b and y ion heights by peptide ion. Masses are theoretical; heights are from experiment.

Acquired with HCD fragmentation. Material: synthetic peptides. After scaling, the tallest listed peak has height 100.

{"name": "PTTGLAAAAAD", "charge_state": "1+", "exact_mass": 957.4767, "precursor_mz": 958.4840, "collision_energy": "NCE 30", "m_z": [199.1077, 300.1554, 357.1768, 470.2609, 541.2980, 612.3351, 683.3723, 754.4094, 825.4465], "int": [16, 18, 55, 62, 64, 100, 88, 48, 17], "ion": ["b2", "b3", "b4", "b5", "b6", "b7", "b8", "b9", "b10"]}

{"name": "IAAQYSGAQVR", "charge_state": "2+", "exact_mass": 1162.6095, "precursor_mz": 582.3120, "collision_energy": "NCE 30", "m_z": [175.1190, 185.1284, 256.1656, 274.1874, 309.1719, 384.2242, 390.7036, 402.2459, 454.7329, 473.2831, 490.2514, 525.7700, 530.3045, 547.2875, 617.3365, 762.3781, 780.3999, 890.4366, 908.4584, 979.4955, 1050.5327], "int": [8, 49, 15, 5, 3, 11, 2, 5, 5, 4, 5, 1, 27, 4, 72, 2, 100, 2, 26, 37, 16], "ion": ["y1", "b2", "b3", "y2", "y6++", "b4", "y7++", "y3", "y8++", "y4", "y9++", "y10++", "y5", "b5", "y6", "b8", "y7", "b9", "y8", "y9", "y10"]}

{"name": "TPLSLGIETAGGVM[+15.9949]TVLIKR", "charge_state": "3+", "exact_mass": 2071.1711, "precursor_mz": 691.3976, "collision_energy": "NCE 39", "m_z": [175.1190, 199.1077, 265.1947, 303.2139, 312.1918, 314.7289, 365.2527, 399.2238, 416.2980, 438.7704, 488.3046, 516.8154, 529.3820, 545.3260, 569.3293, 580.8446, 628.4504, 631.3685, 682.4134, 695.8898, 729.4981, 752.4318, 780.9425, 811.4560, 837.4846, 876.5335, 881.0005, 912.5037, 975.6019, 983.5408, 1032.6234, 1040.5623, 1089.6449, 1160.6820, 1196.6521, 1261.7296, 1390.7722], "int": [87, 51, 5, 42, 36, 4, 9, 34, 47, 20, 6, 9, 100, 21, 28, 10, 54, 15, 28, 9, 94, 2, 8, 20, 3, 50, 4, 7, 6, 3, 13, 3, 41, 20, 4, 17, 11], "ion": ["y1", "b2", "y4++", "y2", "b3", "y5++", "y6++", "b4", "y3", "y7++", "y8++", "y9++", "y4", "y10++", "b6", "y11++", "y5", "y12++", "b7", "y13++", "y6", "y14++", "y15++", "b8", "y16++", "y7", "y17++", "b9", "y8", "b10", "y9", "b11", "y10", "y11", "b13", "y12", "y13"]}